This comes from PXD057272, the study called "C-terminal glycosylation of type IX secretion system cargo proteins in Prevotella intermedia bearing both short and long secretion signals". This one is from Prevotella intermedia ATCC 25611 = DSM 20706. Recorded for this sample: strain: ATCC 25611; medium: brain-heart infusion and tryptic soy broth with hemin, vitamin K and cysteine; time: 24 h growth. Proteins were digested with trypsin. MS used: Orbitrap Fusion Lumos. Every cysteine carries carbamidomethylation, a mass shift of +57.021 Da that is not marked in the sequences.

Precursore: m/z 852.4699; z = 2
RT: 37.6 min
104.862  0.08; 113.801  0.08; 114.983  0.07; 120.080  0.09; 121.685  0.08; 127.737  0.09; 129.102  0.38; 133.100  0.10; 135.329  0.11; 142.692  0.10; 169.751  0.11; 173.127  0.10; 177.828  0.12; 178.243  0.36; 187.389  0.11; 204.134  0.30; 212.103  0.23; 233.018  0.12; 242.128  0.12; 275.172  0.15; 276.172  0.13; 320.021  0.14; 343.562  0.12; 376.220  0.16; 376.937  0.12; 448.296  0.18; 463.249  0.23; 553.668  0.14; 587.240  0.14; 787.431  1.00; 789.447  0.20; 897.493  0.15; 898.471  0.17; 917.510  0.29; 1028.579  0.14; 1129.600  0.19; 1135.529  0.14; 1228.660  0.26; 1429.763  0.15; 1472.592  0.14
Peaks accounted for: {"y_2 +GK": 204.134, "y_3 +A": 275.172, "y_4 +T": 376.220, "y_5 +S": 463.249, "y_8 +PNI": 787.431, "y_10 +LQ": 1028.579, "y_12 +AE": 1228.660, "b_2 +KF": 276.172, "b_7": 789.447, "b_8 +Q": 917.510, "b_13": 1429.763, "y_1-H2O": 129.102, "y_9-H2O": 897.493, "y_9-NH3": 898.471, "internal PN": 212.103, "immonium F": 120.080}
Call: KFSIAELQPNISTAGK [99%]
Share of listed intensity explained: 57%; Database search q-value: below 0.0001; Measured neutral mass: 1702.925 Da